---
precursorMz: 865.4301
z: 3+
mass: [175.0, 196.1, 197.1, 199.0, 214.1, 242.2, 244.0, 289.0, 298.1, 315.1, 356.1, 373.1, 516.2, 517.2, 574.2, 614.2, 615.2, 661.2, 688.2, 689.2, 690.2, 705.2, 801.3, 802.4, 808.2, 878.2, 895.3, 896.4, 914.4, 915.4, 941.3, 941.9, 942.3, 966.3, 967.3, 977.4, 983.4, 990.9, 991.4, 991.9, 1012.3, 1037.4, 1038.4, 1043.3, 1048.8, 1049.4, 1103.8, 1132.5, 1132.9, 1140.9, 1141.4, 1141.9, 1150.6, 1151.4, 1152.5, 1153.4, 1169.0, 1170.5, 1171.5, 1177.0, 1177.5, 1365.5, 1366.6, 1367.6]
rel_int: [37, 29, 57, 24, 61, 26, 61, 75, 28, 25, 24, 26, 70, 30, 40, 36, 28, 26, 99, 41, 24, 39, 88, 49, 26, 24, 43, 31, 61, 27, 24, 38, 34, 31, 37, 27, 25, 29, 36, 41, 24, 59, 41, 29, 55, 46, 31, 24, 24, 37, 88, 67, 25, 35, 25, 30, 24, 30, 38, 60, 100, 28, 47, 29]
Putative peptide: QIFNQLSNFHSQLAASFSGIDNR 0.99
Modified residues: none
Chemical formula: C114H172N34O36
Bonds covered: 12 of 22
From protein: TPR repeat (Tery_0679, Q118F8)
Taxon: Trichodesmium erythraeum
Observed mass: 2593.268 Da
Explained peaks:
1177.5  y21(2+)
289.0  y2
214.1  a2
1037.4  y10
895.3  y8
1038.4  y10+i
574.2  y5
967.3  b17(2+)
175.0  y1
966.3  y9
1103.8  y20(2+)
896.4  y8+i
1153.4  b21(2+)
1365.5  y13
808.2  y7
242.2  b2
661.2  y6
1150.6  y11
878.2  y8-NH3
1132.5  y11-H2O

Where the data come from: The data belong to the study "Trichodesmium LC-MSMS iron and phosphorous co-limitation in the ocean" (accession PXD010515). The sample was obtained from Trichodesmium erythraeum IMS101. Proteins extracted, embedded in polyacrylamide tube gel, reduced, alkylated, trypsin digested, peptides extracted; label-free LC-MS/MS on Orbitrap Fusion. The sample was digested using trypsin. Instrument for these spectra: Orbitrap Fusion. Fragment masses are of low resolution, good to about 0.5 m/z.